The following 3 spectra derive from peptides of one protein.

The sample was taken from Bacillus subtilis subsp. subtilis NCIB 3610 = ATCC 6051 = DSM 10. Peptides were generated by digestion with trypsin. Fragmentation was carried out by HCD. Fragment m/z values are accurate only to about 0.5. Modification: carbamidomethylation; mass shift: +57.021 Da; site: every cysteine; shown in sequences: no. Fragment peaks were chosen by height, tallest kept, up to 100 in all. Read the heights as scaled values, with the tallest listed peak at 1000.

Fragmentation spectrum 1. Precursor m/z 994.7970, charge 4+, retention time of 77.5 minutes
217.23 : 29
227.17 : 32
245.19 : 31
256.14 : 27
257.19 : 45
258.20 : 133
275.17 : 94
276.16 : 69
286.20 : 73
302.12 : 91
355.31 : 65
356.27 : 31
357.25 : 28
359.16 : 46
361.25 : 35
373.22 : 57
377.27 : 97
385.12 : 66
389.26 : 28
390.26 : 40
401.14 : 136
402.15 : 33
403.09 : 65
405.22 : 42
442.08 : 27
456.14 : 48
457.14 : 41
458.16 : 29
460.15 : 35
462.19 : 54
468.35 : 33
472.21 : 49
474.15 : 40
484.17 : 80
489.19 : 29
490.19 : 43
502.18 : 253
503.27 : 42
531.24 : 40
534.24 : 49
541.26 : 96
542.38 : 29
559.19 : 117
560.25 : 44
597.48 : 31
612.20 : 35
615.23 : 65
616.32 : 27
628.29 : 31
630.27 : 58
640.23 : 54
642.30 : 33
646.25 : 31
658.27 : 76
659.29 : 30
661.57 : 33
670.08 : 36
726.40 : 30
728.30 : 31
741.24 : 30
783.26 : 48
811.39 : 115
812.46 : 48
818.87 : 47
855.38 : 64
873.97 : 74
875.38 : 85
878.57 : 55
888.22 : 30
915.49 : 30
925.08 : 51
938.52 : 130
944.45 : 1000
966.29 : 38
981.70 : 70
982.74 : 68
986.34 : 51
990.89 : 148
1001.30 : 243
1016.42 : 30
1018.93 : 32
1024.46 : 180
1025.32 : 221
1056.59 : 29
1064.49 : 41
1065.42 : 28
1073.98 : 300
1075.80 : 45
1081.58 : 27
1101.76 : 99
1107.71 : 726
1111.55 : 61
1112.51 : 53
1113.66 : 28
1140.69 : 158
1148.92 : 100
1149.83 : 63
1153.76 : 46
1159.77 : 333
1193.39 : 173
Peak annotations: 258.20: a3 or y2-NH3, 275.17: y2, 286.20: b3, 390.26: y3, 401.14: b4, 402.15: b4 iso1, 472.21: y4-NH3, 484.17: b5-H2O, 489.19: y4, 502.18: b5, 503.27: b5 iso1, 541.26: b6-H2O, 542.38: b6-H2O iso1, 559.19: b6, 560.25: b6 iso1, 640.23: b7-H2O, 658.27: b7, 659.29: b7 iso1, 811.39: y7, 812.46: y7 iso1, 1016.42: b11-H2O, 1111.55: y10, 1112.51: y10 iso1, 1148.92: y21++
Sequence: VGEDTGVTFAGIPLGHEFTSLVLALLQVSGRPPKVDQK
Estimated probability: 99%

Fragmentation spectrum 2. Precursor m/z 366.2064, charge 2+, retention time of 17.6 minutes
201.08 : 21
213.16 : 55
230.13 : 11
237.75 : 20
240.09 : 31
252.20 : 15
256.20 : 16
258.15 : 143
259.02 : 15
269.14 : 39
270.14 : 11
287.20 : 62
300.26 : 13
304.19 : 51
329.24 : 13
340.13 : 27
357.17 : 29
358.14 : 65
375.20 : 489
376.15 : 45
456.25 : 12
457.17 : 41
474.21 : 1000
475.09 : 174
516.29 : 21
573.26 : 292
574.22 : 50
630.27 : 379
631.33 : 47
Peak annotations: 230.13: a3, 240.09: b3-H2O, 258.15: b3, 304.19: y2, 340.13: b4-NH3, 358.14: y3-NH3, 375.20: y3, 376.15: y3 iso1, 457.17: y4-NH3, 474.21: y4, 475.09: y4 iso1, 573.26: y5, 574.22: y5 iso1, 630.27: y6, 631.33: y6 iso1
Sequence: TGVVAER
Estimated probability: 99%

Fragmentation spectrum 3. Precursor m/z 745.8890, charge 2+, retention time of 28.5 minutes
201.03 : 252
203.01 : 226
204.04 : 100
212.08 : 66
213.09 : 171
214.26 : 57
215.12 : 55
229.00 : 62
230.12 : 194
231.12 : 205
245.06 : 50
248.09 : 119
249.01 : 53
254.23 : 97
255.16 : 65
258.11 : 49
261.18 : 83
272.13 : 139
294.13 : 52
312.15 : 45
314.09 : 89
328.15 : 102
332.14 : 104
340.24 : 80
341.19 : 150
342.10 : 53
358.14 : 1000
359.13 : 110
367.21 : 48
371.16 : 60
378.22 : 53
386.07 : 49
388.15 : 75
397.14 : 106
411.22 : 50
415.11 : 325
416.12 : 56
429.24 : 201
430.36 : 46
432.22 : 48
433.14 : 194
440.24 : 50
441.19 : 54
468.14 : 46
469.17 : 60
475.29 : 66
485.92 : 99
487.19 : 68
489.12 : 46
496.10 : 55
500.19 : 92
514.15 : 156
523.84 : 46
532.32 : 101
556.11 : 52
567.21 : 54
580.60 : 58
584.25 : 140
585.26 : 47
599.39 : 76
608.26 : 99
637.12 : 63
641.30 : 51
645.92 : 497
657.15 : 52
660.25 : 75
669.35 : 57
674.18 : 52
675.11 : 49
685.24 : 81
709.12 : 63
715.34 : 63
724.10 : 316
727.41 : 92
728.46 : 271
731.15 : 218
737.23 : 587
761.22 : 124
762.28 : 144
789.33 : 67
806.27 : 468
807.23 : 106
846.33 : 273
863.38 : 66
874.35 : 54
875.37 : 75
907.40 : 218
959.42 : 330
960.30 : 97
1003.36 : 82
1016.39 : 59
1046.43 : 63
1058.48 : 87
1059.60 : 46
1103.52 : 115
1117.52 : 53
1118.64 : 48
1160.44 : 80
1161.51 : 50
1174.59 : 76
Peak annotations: 201.03: b2, 272.13: y2-NH3, 314.09: b3, 371.16: y3-NH3, 388.15: y3, 411.22: b4-NH3, 475.29: y4, 532.32: y9++, 567.21: b5-NH3, 584.25: b5, 585.26: b5 iso1, 645.92: y11++, 685.24: b6, 737.23: precursor-H2O++, 789.33: y7-NH3, 806.27: y7, 807.23: y7 iso1, 907.40: y8, 1016.39: b9, 1046.43: y9-NH3, 1103.52: b10, 1160.44: y10-NH3, 1161.51: y10-NH3 iso1
Sequence: AELNRTPSFSVNR
Estimated probability: 99%

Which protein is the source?
NADH dehydrogenase (ahpF, P42974).

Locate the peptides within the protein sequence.
AELNRTPSFSVNR (56-68), VGEDTGVTFAGIPLGHEFTSLVLALLQVSGRPPKVDQK (69-106), TGVVAER (234-240).

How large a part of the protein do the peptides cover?
That is 58 of 509 residues, so 11%.